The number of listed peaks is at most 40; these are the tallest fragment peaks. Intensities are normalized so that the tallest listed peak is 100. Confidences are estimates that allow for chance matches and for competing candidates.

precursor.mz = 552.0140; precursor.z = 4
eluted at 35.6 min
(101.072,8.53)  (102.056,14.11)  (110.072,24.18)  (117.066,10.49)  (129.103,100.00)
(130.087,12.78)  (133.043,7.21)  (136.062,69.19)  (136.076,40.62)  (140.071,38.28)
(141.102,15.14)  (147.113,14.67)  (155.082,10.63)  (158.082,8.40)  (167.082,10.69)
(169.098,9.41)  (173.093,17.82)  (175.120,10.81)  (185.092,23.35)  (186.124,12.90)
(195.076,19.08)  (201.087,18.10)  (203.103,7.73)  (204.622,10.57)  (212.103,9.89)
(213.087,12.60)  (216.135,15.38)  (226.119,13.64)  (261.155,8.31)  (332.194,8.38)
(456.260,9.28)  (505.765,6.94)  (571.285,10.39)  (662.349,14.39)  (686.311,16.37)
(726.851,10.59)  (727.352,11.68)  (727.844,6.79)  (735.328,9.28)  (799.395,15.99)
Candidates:
#1 ETGSSKYPNC[Carbamidomethyl]AYK[Carbamidomethyl]TTQANK: 0.40
Fragment matches: immonium Q at 101.072; a1 at 102.056; y1-H2O at 129.103; y1-NH3 at 130.087; immonium C(cam) at 133.043; immonium Y at 136.076; y1 at 147.113; a2 at 203.103; b2-H2O at 213.087; y2 at 261.155; y3 at 332.194; y8++ at 505.765; y6 at 662.349; y12++ at 726.851; y12++ isotope at 727.352; b7-H2O at 735.328

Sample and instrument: The study's record names Escherichia coli and Homo sapiens. Enzymatic digestion was performed using trypsin. Fragmentation technique: HCD.